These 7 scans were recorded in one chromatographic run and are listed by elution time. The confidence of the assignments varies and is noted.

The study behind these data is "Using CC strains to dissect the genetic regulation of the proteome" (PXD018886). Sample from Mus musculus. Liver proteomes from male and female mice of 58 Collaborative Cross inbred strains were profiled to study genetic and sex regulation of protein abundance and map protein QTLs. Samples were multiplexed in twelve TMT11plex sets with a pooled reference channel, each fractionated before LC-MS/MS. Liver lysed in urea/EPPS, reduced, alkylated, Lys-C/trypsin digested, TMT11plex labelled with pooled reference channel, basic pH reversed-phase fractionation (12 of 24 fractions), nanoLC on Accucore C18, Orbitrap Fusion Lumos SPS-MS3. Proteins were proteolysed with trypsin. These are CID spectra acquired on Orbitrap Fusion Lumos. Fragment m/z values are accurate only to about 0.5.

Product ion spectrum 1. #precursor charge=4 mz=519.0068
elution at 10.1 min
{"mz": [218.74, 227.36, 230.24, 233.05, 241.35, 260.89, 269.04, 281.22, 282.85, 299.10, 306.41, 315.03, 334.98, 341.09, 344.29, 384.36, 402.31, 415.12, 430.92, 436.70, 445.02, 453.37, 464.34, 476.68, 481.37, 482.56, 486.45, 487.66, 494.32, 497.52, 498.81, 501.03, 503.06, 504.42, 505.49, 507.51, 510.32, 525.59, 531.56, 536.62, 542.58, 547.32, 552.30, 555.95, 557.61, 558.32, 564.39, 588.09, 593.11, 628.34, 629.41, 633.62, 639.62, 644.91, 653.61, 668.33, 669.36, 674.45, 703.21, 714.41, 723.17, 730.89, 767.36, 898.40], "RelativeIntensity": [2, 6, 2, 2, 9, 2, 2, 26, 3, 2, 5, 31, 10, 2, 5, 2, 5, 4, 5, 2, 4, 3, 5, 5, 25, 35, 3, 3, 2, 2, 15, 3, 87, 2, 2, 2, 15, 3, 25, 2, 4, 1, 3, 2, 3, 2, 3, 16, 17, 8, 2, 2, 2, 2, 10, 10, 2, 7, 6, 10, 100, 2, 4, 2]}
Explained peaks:
402.31  y3
668.33  y5
334.98  y5^2+
593.11  y10^2+
674.45  y11^2+
723.17  y12^2+
482.56  y12^3+
531.56  y13^3+
344.29  b1
481.37  b2
241.35  b2^2+
628.34  b3
315.03  b3^2+
552.30  b7^2+
588.09  b8^2+
653.61  b9^2+
464.34  b2-17
453.37  a2
629.41  b3 M+1
669.36  y5 M+1
Best candidate: [+229.1629]-NHM[+15.9949]PYTNAMVHEVQR picked at isotope +1
Probability: 0.98
Explained intensity: 56%
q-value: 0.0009
Residues whose order the peaks leave open: T6-N7, H11-E12, V13-R15

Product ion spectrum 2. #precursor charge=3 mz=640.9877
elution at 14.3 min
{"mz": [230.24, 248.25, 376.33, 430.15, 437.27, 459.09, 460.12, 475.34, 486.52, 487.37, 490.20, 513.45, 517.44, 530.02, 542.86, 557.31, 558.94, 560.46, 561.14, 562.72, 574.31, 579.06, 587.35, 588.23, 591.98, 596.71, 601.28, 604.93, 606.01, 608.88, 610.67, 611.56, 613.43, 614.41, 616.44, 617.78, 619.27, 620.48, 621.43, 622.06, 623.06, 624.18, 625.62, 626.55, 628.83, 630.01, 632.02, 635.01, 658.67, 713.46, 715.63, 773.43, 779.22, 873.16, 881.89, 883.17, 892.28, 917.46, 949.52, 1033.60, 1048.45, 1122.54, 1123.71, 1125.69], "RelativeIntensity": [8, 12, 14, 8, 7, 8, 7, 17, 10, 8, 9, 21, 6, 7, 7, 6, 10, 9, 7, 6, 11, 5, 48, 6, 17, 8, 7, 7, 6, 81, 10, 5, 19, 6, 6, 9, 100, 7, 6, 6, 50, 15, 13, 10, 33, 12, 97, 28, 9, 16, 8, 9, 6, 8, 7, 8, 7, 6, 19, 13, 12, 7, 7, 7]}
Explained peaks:
376.33  y1
513.45  y2
713.46  y4
437.27  y5^2+
619.27  b3
779.22  b4
892.28  b5
949.52  b6
475.34  b6^2+
1048.45  b7
604.93  b8^2+
773.43  b11^2+
601.28  b3-18
490.20  a2
635.01  p-18^3+
Best candidate: [+229.1629]-C[+57.0215]QTC[+57.0215]LGVC[+57.0215]AEHK[+229.1629]
Probability: 0.99
Explained intensity: 29%
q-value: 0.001
From protein: Integrin beta-1 (Itgb1, P09055)
Cleavage: one end was not made by the enzyme
Residues whose order the peaks leave open: C1-T3, A9-E10

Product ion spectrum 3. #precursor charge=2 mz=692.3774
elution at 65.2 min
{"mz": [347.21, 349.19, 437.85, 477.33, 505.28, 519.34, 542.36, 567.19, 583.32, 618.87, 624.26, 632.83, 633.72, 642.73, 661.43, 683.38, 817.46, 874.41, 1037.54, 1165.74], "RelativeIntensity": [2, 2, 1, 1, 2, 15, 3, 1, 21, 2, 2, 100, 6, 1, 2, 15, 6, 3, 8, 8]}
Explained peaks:
347.21  y3
542.36  b3
817.46  b5
874.41  b6
1037.54  b7
1165.74  b8
661.43  a4
683.38  p-18^2+
Best candidate: [+229.1629]-LQAFQGYQVT
Probability: 0.99
Explained intensity: 23%
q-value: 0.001
From protein: Ornithine transcarbamylase, mitochondrial (Otc, P11725)
Cleavage: one end was not made by the enzyme
Residues whose order the peaks leave open: L1-A3, F4-Q5, V9-T10

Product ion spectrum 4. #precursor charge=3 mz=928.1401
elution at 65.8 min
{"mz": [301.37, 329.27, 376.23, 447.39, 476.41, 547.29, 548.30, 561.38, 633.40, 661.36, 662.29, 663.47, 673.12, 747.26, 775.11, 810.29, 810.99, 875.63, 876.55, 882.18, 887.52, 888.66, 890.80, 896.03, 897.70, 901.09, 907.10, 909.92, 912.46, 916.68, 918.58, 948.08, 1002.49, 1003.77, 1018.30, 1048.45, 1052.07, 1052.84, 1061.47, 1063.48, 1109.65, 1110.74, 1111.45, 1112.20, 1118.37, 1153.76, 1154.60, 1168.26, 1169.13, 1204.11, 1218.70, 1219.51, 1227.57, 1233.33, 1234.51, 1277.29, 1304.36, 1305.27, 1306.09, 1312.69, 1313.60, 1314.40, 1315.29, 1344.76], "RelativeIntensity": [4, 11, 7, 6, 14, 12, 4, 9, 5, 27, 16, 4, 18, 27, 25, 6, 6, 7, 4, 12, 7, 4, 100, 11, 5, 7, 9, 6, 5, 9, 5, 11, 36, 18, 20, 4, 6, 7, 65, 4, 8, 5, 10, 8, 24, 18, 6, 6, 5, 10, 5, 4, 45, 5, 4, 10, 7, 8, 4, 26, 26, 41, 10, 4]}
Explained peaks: -
Best candidate: no reliable match

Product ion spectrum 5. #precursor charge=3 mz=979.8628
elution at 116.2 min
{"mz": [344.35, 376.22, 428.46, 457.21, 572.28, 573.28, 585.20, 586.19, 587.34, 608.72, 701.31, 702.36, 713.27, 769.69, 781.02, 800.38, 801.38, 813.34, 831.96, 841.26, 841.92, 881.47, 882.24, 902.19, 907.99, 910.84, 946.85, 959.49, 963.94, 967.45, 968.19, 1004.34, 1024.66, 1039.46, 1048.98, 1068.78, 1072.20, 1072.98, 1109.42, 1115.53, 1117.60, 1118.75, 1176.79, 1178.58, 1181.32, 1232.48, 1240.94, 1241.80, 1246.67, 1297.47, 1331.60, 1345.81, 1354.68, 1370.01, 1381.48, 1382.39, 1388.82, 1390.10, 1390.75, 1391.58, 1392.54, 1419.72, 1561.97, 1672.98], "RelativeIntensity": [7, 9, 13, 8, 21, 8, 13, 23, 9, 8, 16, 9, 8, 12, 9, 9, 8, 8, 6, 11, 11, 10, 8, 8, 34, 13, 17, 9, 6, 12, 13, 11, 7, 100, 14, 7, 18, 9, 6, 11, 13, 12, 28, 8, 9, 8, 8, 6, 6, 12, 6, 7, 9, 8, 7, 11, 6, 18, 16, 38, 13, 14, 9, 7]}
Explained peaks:
376.22  y1
586.19  y3
428.46  y5^2+
608.72  y8^2+
1345.81  y9
781.02  y11^2+
910.84  y13^2+
1048.98  y15^2+
1176.79  y17^2+
1240.94  y18^2+
1297.47  y19^2+
457.21  b2
585.20  b3
713.27  b4
841.26  b5
1004.34  b6
1117.60  b7
1039.46  y15-18^2+
813.34  a5
967.45  y6-17 or y14^2+
587.34  y3 M+1
1118.75  b7 M+1
Best candidate: [+229.1629]-NLQQQYLQMSQEMTELRPLK[+229.1629] picked at isotope +1
Probability: 0.55
Other possibilities: [+229.1629]-NLQQQYLQ[+0.9840]MSQEMTELRPLK[+229.1629] [0.30]; other [0.15]
From protein: Golgb1 protein (Golgb1, B2RWW2)

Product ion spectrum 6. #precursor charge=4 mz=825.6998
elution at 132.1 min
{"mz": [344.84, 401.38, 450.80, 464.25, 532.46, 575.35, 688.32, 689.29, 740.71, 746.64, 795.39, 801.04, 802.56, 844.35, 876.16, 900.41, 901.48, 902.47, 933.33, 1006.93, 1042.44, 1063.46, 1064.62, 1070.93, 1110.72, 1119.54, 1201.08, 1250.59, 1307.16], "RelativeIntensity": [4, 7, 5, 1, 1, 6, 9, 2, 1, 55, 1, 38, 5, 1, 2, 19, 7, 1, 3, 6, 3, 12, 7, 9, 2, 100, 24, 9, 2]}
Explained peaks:
575.35  b3
688.32  b4
344.84  b4^2+
401.38  b5^2+
900.41  b6
450.80  b6^2+
1063.46  b7
689.29  b4 M+1
901.48  b6 M+1
1064.62  b7 M+1
Best candidate: [+229.1629]-GC[+57.0215]QLLVYPGAFNLTTGPAHWELLQRAR picked at isotope +2
Probability: 0.55
Other possibilities: other [0.45]

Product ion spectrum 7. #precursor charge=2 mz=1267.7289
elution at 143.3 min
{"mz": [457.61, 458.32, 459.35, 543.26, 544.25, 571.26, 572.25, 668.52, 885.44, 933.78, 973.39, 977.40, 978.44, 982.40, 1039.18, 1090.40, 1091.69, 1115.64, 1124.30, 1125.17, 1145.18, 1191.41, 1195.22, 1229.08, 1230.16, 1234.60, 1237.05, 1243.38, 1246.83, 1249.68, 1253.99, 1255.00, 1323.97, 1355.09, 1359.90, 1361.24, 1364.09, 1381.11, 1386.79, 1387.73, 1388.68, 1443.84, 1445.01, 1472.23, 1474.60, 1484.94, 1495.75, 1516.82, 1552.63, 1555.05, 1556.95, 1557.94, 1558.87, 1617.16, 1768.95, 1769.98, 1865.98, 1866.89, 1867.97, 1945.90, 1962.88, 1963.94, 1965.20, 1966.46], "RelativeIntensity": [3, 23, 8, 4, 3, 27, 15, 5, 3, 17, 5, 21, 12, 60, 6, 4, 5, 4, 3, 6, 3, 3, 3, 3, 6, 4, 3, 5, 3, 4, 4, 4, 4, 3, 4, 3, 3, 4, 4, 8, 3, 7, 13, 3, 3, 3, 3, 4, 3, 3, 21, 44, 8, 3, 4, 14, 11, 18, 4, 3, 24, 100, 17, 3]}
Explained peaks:
1115.64  y10
1386.79  y13
1443.84  y14
1556.95  y15
1768.95  y17
1865.98  y18
933.78  y18^2+
1962.88  y19
982.40  y19^2+
458.32  b2
571.26  b3
668.52  b4
977.40  b7
1090.40  b8
1945.90  y19-17
543.26  a3
459.35  b2 M+1
978.44  b7 M+1
Best candidate: [+229.1629]-VELPPPDLGPSSALSQTLTLLR picked at isotope +1
Probability: 0.90
Explained intensity: 41%
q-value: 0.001
From protein: Conserved oligomeric Golgi complex subunit 6 (Cog6, Q8R3I3)
Residues whose order the peaks leave open: V1-E2, P6-D7, P10-S12, A13-R22